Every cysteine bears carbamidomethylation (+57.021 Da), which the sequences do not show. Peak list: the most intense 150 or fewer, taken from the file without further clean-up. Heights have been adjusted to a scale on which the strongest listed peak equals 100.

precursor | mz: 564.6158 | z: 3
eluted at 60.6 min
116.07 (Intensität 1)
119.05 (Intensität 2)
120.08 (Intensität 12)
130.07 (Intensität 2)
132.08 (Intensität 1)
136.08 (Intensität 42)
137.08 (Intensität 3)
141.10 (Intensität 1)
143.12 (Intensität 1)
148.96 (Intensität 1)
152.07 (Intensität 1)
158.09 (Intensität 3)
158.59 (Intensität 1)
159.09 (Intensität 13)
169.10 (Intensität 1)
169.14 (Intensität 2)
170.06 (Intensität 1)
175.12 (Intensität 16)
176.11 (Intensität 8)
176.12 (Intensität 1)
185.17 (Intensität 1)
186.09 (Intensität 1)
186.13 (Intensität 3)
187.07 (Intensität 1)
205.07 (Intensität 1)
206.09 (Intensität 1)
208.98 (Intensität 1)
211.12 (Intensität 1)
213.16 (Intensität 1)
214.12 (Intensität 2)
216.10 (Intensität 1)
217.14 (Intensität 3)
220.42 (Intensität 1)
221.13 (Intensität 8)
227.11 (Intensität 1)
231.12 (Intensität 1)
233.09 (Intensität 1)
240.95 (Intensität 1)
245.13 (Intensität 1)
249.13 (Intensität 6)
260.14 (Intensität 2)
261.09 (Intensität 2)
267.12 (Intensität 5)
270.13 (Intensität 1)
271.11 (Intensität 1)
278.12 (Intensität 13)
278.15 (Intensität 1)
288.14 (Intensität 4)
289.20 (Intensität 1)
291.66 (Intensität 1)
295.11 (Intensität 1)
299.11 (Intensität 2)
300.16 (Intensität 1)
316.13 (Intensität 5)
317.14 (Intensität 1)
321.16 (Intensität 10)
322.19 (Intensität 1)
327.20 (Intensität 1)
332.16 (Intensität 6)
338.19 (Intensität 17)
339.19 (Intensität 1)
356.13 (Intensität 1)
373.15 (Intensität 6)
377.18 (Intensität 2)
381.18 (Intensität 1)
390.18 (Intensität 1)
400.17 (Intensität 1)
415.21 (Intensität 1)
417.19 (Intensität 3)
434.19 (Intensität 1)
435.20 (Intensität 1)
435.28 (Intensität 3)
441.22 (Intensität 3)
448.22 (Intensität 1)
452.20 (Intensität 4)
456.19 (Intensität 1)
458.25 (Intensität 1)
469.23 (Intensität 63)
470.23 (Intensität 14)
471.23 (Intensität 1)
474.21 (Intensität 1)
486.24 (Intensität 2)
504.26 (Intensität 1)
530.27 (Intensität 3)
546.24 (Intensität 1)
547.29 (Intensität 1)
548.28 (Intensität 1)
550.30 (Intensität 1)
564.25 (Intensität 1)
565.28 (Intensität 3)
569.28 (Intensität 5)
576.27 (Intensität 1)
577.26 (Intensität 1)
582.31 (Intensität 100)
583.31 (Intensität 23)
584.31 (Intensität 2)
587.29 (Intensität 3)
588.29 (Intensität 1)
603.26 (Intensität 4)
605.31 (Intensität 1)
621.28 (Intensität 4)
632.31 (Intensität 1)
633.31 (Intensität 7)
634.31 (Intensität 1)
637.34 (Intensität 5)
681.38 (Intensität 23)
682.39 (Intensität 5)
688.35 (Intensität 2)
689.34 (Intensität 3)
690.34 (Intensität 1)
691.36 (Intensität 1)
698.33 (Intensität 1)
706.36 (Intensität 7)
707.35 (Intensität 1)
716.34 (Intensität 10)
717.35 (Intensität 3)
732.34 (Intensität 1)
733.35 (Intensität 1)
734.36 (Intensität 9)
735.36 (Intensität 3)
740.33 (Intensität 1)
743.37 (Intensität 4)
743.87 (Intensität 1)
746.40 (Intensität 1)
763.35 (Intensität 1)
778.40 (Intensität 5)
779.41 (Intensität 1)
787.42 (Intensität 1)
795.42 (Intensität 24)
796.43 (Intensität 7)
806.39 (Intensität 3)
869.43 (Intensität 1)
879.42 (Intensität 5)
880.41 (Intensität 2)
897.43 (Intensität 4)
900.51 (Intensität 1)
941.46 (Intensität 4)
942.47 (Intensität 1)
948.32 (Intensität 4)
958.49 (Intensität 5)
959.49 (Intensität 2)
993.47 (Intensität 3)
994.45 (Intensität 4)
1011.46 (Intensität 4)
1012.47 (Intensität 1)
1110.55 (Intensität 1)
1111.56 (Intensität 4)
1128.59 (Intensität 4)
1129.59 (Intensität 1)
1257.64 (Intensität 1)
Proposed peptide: FTWEGLYNVLMYR, 0.99
Elemental formula: C81H114N18O20S | Monoisotopic mass: 1690.8177 Da | Precursor mass error: +4.6 ppm | Backbone bonds with an ion: 11 of 12 | Protein's organism: Homo sapiens | Precursor neutral mass: 1690.826 Da | Order not shown by the fragments: F1-T2
Ions assigned: 120.08 = immonium F | 136.08 = immonium Y | 137.08 = immonium Y iso1 | 158.09 = y1-NH3 | 159.09 = immonium W | 175.12 = y1 | 176.12 = y1 iso1 | 185.17 = internal VL-CO | 186.13 = internal NV-CO | 187.07 = internal EG | 213.16 = internal VL | 214.12 = internal NV | 217.14 = internal LM-CO | 221.13 = a2 | 231.12 = b2-H2O | 245.13 = internal LM | 249.13 = b2 | 260.14 = internal TW-CO | 267.12 = internal MY-CO | 270.13 = internal TW-H2O | 278.12 = internal YN | 288.14 = internal TW | 291.66 = y4^2+ | 295.11 = internal MY | 300.16 = internal EGL | 316.13 = internal WE | 321.16 = y2-NH3 | 327.20 = internal NVL | 338.19 = y2 | 339.19 = y2 iso1 | 373.15 = internal WEG | 377.18 = internal YNV | 435.20 = b3 | 448.22 = internal GLYN | 452.20 = y3-NH3 | 458.25 = internal NVLM | 469.23 = y3 | 470.23 = y3 iso1 | 486.24 = internal WEGL | 546.24 = b4-H2O | 582.31 = y4 | 583.31 = y4 iso1 | 584.31 = y4 iso2 | 603.26 = b5-H2O | 621.28 = b5 | 681.38 = y5 | 682.39 = y5 iso1 | 706.36 = a6 | 716.34 = b6-H2O | 717.35 = b6-H2O iso1 | 734.36 = b6 | 735.36 = b6 iso1 | 778.40 = y6-NH3 | 779.41 = y6-NH3 iso1 | 795.42 = y6 | 796.43 = y6 iso1 | 869.43 = a7 | 879.42 = b7-H2O | 897.43 = b7 | 941.46 = y7-NH3 | 958.49 = y7 | 959.49 = y7 iso1 | 993.47 = b8-H2O | 994.45 = b8-NH3 | 1011.46 = b8 | 1012.47 = b8 iso1 | 1128.59 = y9 | 1257.64 = y10

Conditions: Species sampled: Homo sapiens. Proteins were subjected to digestion with trypsin. Fragmentation type: HCD.